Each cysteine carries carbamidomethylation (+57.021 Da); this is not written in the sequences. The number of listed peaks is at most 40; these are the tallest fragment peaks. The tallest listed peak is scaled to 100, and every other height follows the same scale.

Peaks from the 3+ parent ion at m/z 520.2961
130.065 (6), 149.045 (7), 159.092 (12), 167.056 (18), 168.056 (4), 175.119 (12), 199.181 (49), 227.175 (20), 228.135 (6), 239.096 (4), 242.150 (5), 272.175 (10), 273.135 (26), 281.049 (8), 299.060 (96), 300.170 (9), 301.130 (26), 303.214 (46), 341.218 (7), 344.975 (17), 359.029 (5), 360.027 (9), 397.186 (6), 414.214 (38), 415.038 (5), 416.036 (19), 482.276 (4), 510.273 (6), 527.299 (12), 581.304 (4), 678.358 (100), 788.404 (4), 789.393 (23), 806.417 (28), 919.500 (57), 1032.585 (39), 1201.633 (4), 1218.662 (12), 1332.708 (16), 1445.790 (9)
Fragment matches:
159.092	Imm-W
175.119	y1
199.181	a2
227.175	b2
228.135	LN internal
242.150	LQ internal
272.175	WL-CO internal
273.135	NW-CO internal
300.170	WL internal
301.130	NW internal
303.214	y2
341.218	b3
414.214	LNW internal
510.273	b4-NH3
527.299	b4
581.304	y4
678.358	y5
788.404	y6-H2O
789.393	y6-NH3
806.417	y6
919.500	y7
1032.585	y8
1201.633	y9-NH3
1218.662	y9
1332.708	y10
1445.790	y11
Proposed sequence: ILNWLLQPYDKR (secure)
PTMs: none
Chemical formula: C74H115N19O18
Calculated monoisotopic mass: 1557.8667 Da
Intensity explained: 73%
Cleavages seen: 10 of 11
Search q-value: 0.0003
Protein match: DEAD/DEAH box helicase family protein (HWQ14_10605, A0A7H8UE78)
Position in protein: 341-352
Species: Enterobacter cloacae
Order taken from the database: Y9-D10

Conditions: Biological source: Enterobacter cloacae. Sample conditions: strain: ATCC 23355; material: cell lysate; extract: streptavidin enrichment of click-labelled proteins. Proteins were digested with trypsin. The instrument was Q Exactive Plus. The peak lists were processed by MaxQuant, which moves fragments of known charge to their 1+ m/z.